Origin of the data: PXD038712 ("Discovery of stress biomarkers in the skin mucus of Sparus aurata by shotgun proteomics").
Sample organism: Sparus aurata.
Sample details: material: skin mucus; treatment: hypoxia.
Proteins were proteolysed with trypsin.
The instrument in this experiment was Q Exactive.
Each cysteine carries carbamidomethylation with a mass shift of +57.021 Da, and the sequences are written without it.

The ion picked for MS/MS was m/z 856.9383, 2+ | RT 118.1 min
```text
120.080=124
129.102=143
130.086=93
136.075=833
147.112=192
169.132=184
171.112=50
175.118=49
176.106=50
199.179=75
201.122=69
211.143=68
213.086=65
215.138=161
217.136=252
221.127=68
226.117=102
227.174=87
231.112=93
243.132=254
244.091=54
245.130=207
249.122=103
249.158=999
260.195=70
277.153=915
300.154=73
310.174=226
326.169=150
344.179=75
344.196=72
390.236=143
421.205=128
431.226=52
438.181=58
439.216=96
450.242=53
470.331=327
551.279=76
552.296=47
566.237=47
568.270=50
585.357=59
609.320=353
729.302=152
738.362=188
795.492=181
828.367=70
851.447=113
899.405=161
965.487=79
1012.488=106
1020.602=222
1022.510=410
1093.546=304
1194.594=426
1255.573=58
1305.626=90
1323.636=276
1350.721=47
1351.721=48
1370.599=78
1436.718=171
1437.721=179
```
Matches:
#1 YLLETAGNLEGLEYK - 99%
Mods: none | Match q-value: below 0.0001 | From protein: Nicotinamide phosphoribosyltransferase (NAMPT, A0A671Z1Z0) | Organism: Sparus aurata | Stretches of unproven order: Y1-L2
Assignments: 147.112 = y1 +K | 310.174 = y2 +Y | 439.216 = y3 +E | 552.296 = y4 +L | 609.320 = y5 +G | 738.362 = y6 +E | 851.447 = y7 +L | 965.487 = y8 +N | 1022.510 = y9 +G | 1093.546 = y10 +A | 1194.594 = y11 +T | 1323.636 = y12 +E | 1436.718 = y13 +L | 277.153 = b2 +YL | 390.236 = b3 +L | 129.102 = y1-H2O | 130.086 = y1-NH3 | 421.205 = y3-H2O | 1305.626 = y12-H2O | 249.158 = a2 | 171.112 = int. GL | 199.179 = int. LL-CO | 215.138 = int. LE-CO | 227.174 = int. LL | 243.132 = int. LE | 300.154 = int. LEG | 326.169 = int. LET-H2O | 344.179 = int. LET | 136.075 = Y immonium | 1437.721 = y13 13C